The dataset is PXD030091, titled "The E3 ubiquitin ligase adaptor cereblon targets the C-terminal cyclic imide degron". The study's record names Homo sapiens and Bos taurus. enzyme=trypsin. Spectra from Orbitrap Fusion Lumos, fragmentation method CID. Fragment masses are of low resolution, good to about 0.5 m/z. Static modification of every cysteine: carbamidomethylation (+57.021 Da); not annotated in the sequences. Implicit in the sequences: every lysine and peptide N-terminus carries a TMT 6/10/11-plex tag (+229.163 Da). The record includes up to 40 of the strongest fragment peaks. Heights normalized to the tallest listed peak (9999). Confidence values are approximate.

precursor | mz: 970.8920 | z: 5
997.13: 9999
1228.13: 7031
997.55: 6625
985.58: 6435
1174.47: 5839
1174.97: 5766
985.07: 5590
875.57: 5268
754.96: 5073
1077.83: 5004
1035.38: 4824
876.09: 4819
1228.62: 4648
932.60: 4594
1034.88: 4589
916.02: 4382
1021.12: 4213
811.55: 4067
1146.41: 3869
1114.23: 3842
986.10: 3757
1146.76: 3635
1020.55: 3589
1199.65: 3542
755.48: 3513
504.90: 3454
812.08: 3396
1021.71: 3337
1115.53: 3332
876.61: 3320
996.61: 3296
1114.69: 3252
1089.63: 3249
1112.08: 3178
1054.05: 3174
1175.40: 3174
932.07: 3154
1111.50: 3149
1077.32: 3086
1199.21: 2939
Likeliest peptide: TELQAQTAALEQAIRDAHECYDDEIQLYNEQIDTLRK
Posterior probability: 0.90
PTMs: only the fixed ones
Chemical formula: C202[13C]8H335N55[15N]2O72S
Intensity explained: 7%
Bond coverage: 3 of 36
Measured neutral mass: 4849.424 Da
Residues the ladder does not order: T1-L10, E11-D16, H18-K37
Peaks accounted for:
* 985.07 = b16++
* 1020.55 = b17++
* 1199.21 = y27+++